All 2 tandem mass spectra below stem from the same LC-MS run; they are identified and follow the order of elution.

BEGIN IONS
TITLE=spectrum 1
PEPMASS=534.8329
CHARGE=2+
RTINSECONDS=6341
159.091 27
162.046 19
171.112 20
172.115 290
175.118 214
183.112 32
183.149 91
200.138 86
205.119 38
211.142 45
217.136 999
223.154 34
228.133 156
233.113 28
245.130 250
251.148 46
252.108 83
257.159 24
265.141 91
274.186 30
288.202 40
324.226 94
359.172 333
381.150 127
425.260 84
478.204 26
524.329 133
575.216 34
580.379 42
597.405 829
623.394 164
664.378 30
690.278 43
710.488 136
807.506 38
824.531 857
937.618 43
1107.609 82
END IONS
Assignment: MINLPLLVR, secure
Residues whose order the peaks leave open: P5-L7
Labelled peaks:
175.118,y1
274.186,y2
597.405,y5
710.488,y6
824.531,y7
937.618,y8
245.130,b2
359.172,b3
257.159,y2-17
580.379,y5-17
807.506,y7-17
664.378,b6-18
217.136,a2
183.149,int. LP-28
200.138,int. IN-28
211.142,int. LP
228.133,int. IN
324.226,int. LPL

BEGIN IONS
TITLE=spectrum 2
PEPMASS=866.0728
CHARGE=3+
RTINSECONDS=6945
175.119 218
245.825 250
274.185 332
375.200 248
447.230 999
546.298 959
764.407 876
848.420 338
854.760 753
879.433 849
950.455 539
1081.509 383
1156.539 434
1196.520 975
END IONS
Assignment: IKAEGDGEVQEMIDMADFAVGQSR, probable
Residues whose order the peaks leave open: I1-E11, M12-I13, F18-A19, G21-S23
Labelled peaks:
175.119,y1
447.230,y4
546.298,y5
764.407,y7
879.433,y8
950.455,y9
1081.509,y10
1196.520,y11
1156.539,b11
375.200,int. FAVG

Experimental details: The sample analysed here came from Nitrospira marina Nb-295. The proteins underwent trypsin digestion. For these measurements the instrument was Q Exactive.